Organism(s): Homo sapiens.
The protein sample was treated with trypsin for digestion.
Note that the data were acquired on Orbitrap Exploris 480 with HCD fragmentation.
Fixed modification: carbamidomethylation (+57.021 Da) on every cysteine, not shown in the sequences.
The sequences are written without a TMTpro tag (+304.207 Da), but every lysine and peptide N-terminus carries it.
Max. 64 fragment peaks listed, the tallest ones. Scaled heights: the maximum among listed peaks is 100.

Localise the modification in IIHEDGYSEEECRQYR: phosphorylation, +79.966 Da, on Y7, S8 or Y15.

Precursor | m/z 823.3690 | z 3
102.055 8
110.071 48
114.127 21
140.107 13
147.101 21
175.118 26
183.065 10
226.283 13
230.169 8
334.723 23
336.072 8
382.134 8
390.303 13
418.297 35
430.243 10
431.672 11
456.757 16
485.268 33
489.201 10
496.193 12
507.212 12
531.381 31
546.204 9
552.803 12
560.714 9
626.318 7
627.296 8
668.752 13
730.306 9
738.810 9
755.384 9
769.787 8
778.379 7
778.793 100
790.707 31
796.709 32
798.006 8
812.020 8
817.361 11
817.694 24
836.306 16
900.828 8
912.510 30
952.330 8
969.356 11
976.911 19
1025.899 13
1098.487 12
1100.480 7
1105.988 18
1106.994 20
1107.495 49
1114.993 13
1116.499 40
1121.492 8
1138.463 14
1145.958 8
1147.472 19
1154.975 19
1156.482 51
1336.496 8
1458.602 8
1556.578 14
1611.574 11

Site = Y15; peptide = IIHEDGYSEEECRQY[Phospho]R. y5 2+ at 431.672, y6 2+ at 496.193 and y3 at 546.204 will fit Y15 but will not fit S8. Evidence: y5 2+ at 431.672, y6 2+ at 496.193 and y9 2+ at 668.752. Fits Y15. Does not fit Y7.

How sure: 0.99
Peak annotations:
* 102.06 = imm(E)
* 110.07 = imm(H)
* 175.12 = y1
* 334.72 = b3 2+
* 382.13 = HED internal
* 390.30 = a1
* 418.30 = b1
* 431.67 = y5 2+
* 456.76 = b5 2+
* 485.27 = b6 2+
* 496.19 = y6 2+
* 531.38 = b2
* 546.20 = y3
* 560.71 = y7 2+
* 668.75 = y9 2+
* 769.79 = y11-H2O 2+
* 778.79 = y11 2+
* 790.71 = prec-H3PO4 3+
* 817.36 = prec-H2O 3+
* 817.69 = prec-NH3 3+
* 836.31 = y12 2+
* 900.83 = y13 2+
* 912.51 = b5
* 969.36 = y14 2+
* 1025.90 = y15 2+
* 1336.50 = y9
* 1556.58 = y11